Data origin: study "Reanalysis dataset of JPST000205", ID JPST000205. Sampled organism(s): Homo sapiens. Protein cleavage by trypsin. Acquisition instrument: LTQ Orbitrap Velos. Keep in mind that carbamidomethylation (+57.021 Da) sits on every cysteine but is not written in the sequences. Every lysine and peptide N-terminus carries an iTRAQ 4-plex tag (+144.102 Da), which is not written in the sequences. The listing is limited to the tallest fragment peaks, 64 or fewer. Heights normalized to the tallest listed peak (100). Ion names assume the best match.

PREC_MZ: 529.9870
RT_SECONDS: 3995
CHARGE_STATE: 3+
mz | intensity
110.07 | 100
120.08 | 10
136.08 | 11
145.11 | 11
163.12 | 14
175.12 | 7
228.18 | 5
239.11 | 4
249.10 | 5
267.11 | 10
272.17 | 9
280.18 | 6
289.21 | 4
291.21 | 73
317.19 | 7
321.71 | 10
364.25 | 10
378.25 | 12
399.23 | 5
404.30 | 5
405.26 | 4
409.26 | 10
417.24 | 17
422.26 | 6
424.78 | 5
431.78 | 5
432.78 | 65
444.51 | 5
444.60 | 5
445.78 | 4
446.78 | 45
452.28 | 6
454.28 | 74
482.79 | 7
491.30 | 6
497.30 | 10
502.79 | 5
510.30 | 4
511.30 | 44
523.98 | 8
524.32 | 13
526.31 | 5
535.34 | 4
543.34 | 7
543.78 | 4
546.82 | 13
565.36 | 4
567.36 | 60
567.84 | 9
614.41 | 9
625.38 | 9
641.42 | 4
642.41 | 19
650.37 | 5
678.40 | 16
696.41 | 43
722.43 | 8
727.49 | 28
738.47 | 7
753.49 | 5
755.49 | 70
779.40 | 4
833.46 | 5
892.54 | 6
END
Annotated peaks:
291.21  y1
454.28  y2
567.36  y3
696.41  y4
833.46  y5
417.24  y5++
543.34  b3
272.17  b3++
642.41  b4
321.71  b4++
755.49  b5
378.25  b5++
892.54  b6
446.78  b6++
511.30  b7++
567.84  b8++
678.40  y4-H2O
526.31  b3-NH3
625.38  b4-NH3
738.47  b5-NH3
502.79  b7-NH3++
614.41  a4
727.49  a5
523.98  prec-H2O+++
524.32  prec-NH3+++
239.11  internal-HE-CO
249.10  internal-HE-H2O
267.11  internal-HE
110.07  immonium H
136.08  immonium Y
145.11  cleaved tag
Top hit: LREVLHELYK
Reliability: 0.99
Mods: only the fixed ones
Formula: C68[13C]6H122N18[15N]2O18
Theoretical neutral mass: 1586.9388 Da
Precursor mass error: +0.2 ppm
Bonds covered: 7 of 9
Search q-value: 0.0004
Source protein: V-type proton ATPase subunit C 1 (ATP6V1C1, P21283)
Position in protein: 331-340
Taxon: Homo sapiens